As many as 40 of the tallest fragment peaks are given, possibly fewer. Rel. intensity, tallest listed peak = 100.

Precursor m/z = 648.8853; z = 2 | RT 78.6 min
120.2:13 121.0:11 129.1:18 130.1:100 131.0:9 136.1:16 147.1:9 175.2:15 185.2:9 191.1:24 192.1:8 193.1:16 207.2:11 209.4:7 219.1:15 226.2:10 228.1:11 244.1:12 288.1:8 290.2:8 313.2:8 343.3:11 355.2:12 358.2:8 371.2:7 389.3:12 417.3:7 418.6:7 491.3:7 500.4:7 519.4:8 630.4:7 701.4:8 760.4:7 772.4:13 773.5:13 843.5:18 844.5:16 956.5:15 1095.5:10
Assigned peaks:
mz,ion
175.2,y1+
290.2,y2+
389.3,y3+
630.4,y5+
701.4,y6+
772.4,y7+
843.5,y8+
956.5,y9+
129.1,b2+
228.1,b3+
371.2,y3-H2O+
313.2,a4+
Peptide candidates:
1. GAVLLAAAQIVDR (prob. 99%)
Mods: none; Formula: C57H101N17O17; Calculated mass: 1295.7561 Da; Precursor mass error: -0.1 ppm; Explained intensity: 27%; Protein's organism: Mycolicibacterium smegmatis; Neutral mass: 1295.756 Da

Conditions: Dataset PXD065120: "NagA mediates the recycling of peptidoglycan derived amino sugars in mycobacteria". organism=Mycolicibacterium smegmatis. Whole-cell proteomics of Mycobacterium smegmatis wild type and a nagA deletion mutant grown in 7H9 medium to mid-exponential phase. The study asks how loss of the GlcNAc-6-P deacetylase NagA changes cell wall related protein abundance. Recorded for this sample: material: whole cells; medium: Middlebrook 7H9; time: mid-exponential phase (OD600 0.8); genotype: nagA deletion mutant. Enzyme: trypsin. Which instrument? Orbitrap Fusion. Expect fragment mass errors of up to 0.5 m/z.